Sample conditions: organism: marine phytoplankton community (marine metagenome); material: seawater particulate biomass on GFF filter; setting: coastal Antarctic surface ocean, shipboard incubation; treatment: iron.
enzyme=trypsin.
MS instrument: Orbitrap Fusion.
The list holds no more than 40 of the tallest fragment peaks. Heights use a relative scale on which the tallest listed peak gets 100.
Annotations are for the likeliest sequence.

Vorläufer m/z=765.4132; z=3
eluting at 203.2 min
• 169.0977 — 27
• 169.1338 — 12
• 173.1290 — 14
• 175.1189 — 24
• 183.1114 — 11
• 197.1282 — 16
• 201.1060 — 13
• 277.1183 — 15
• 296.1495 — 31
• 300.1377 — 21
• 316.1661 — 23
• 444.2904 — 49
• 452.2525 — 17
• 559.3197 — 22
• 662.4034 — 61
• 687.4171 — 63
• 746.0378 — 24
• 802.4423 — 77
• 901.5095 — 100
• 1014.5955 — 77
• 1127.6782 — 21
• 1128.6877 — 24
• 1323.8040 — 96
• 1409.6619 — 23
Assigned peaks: 175.1189: y_1 +R, 444.2904: y_4 +GIV, 559.3197: y_5 +D, 687.4171: y_6 +K, 802.4423: y_7 +D, 901.5095: y_8 +V, 1014.5955: y_9 +L, 1127.6782: y_10 +I, 1323.8040: y_12 +PV, 662.4034: y_12^2, 300.1377: b_3 +MPA, 201.1060: a_2, 169.0977: int PA, 169.1338: int PV-CO, 197.1282: int PV, 277.1183: int FE, 316.1661: int PAF, 1128.6877: y_10 isotope
Proposed peptides:
#1 MPAFFETFPVILVDKDGIVR - 0.99
PTMs: none
Formula: C109H168N24O28S
Calculated mass: 2293.2181 Da
Matched intensity: 86%
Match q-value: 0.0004
Precursor neutral mass: 2293.218 Da
Order taken from the database: M1-A3, F4-F8, P9-V10, G17-V19